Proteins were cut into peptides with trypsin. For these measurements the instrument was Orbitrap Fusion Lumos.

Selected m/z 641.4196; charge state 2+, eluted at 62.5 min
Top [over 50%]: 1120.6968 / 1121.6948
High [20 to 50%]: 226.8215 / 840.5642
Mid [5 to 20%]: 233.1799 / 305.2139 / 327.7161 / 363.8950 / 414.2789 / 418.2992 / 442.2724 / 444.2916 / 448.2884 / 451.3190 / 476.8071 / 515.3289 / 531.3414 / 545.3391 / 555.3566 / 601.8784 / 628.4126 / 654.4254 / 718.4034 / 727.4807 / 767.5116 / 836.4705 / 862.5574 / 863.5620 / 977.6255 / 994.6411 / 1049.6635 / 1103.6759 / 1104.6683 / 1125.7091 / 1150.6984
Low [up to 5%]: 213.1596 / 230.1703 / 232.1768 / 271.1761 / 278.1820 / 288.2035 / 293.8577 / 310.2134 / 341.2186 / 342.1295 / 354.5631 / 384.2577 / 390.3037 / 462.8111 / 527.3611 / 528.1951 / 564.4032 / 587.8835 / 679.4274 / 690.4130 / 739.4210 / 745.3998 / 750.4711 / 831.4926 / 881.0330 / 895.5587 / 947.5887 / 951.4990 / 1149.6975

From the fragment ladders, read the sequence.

Precursor at m/z 641.4196 and 2+, hence neutral mass 1280.825 Da.

Stepping through the y ions from the C-terminus, beginning from water plus a proton (19.018):
y2 288.2035: +269.1857 = a gap (could be L/I + R, in either order)
y(n) 444.2916: +156.0881 = a gap (could be R, or G + V, in either order)
y(n) 515.3289: +71.0373 = A
y(n) 628.4126: +113.0837 = L/I
y(n) 727.4807: +99.0681 = V
y(n) 840.5642: +113.0835 = L/I
Taking the last y ion from MH+ leaves 441.27 = H with the terminal +304.21

Start at 1.007 (a proton) and follow the b series from the N-terminus:
b1 442.2724: +441.2651 = H with the terminal +304.21
b2 555.3566: +113.0842 = L/I
b3 654.4254: +99.0688 = V
b4 767.5116: +113.0862 = L/I
b(n) 895.5587: +128.0471 = a gap (could be Q, or A + G, in either order)
b(n) 994.6411: +99.0824 = V
How far from the last b ion to MH+ minus water? 269.18 = a gap (could be L/I + R, in either order)

Across the two ladders, b 895.5587 to the complement of y 444.2916: 57.01 = G

Result: [TMTpro]-HLVLAGV[269.1857], incomplete where a mass is shown. L stands for leucine or isoleucine, which have the same mass.

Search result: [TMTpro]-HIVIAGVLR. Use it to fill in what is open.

269.1857: LR, 269.185 by calculation
The whole peptide comes to 1280.825 Da, against 1280.825 measured.

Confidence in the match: 99%
What each peak is:
271.1761: y2-17
288.2035: y2
305.2139: intact tag
341.2186: internal VIAG
384.2577: b4^2+
414.2789: a1
442.2724: b1
444.2916: y4
448.2884: b6^2+
515.3289: y5
527.3611: a2
555.3566: b2
628.4126: y6
654.4254: b3
727.4807: y7
767.5116: b4
840.5642: y8
895.5587: b6
994.6411: b7